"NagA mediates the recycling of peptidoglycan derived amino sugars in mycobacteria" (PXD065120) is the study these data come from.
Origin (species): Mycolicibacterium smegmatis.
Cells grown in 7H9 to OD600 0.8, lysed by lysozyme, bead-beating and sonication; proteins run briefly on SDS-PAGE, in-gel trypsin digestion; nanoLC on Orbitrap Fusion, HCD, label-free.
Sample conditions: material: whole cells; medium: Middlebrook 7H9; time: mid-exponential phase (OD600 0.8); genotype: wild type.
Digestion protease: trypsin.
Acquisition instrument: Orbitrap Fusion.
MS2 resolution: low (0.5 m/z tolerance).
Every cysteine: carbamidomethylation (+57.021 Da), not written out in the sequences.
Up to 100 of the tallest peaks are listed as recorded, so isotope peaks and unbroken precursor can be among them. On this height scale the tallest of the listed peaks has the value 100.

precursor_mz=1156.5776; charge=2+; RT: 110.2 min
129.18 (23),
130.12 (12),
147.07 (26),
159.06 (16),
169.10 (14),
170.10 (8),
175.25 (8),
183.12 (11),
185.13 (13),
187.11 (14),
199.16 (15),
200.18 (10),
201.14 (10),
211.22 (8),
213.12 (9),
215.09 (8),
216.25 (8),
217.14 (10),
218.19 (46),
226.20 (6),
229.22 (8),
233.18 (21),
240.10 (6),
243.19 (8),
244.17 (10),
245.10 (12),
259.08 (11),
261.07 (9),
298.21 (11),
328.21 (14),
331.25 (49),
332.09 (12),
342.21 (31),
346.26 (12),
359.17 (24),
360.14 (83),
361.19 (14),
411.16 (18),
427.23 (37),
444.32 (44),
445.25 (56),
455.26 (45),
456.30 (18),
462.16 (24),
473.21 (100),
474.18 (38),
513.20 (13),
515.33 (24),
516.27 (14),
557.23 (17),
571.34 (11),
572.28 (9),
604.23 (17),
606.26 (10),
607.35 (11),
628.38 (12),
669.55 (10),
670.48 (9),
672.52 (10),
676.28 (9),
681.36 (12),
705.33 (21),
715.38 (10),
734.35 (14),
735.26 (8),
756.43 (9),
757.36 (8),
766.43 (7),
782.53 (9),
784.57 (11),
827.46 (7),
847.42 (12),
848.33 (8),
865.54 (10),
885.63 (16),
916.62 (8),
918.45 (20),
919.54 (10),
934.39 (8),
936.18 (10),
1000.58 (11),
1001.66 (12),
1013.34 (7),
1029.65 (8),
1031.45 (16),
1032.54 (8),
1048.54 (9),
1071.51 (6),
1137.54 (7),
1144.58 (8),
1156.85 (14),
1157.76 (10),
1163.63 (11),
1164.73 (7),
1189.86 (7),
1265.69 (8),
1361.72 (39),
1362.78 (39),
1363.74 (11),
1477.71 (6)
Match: QFTLMTNDPTYDEQLALLAK
How sure: almost certain, 99%
Other candidates: n/a
Elemental formula: C103H162N24O34S
Theoretical neutral mass: 2311.1406 Da
Cleavages seen: 12 of 19
Source protein: Choloylglycine hydrolase, putative (MSMEG_5454, A0R3F5)
Protein positions: 172-191
Measured neutral mass: 2311.141 Da
Residues the ladder does not order: Q1-D8
Ion assignments:
129.18 → y1-18
147.07 → y1
218.19 → y2
259.08 → b2-17
331.25 → y3
359.17 → b3-18
360.14 → b3-17
361.19 → b3-17 13C
444.32 → y4
473.21 → b4-17
474.18 → b4-17 13C
515.33 → y5
604.23 → b5-17
628.38 → y6
681.36 → y12(2+)
705.33 → b6-17
756.43 → y7
885.63 → y8
934.39 → b8-17
1000.58 → y9
1031.45 → b9-17
1032.54 → b9-17 13C
1048.54 → b9
1163.63 → y10
1164.73 → y10 13C
1361.72 → y12
1362.78 → y12 13C